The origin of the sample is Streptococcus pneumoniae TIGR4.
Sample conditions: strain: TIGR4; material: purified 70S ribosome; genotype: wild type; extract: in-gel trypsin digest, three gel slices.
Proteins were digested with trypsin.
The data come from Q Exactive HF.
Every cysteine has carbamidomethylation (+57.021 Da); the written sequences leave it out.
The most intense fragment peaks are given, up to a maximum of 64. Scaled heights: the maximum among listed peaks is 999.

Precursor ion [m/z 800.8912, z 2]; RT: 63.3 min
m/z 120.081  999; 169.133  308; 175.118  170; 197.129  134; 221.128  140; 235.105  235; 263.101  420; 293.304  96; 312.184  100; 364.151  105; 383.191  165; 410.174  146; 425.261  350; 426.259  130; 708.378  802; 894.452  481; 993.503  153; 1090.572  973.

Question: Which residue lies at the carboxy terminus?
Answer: Arginine (R).

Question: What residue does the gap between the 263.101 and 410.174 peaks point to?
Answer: The separation is 147.073, consistent with phenylalanine (F) at residue mass 147.068.

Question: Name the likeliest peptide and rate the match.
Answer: FDFTPVGEPADLHR (confident)

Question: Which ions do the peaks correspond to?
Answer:
ion	m/z
imm F	120.081
internal PV-CO	169.133
y1	175.118
internal PV	197.129
a2	235.105
b2	263.101
y2	312.184
internal DFT	364.151
internal PVGE	383.191
b3	410.174
y3	425.261
y6	708.378
y8	894.452
y9	993.503
y10	1090.572

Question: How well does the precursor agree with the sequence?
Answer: Theory gives m/z 800.8914; the error is then -0.2 ppm.

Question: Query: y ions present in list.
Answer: y1, y2, y3, y6, y8, y9 and y10.

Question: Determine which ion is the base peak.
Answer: m/z: 120.081 | Ion: imm F | Description: the immonium ion of phenylalanine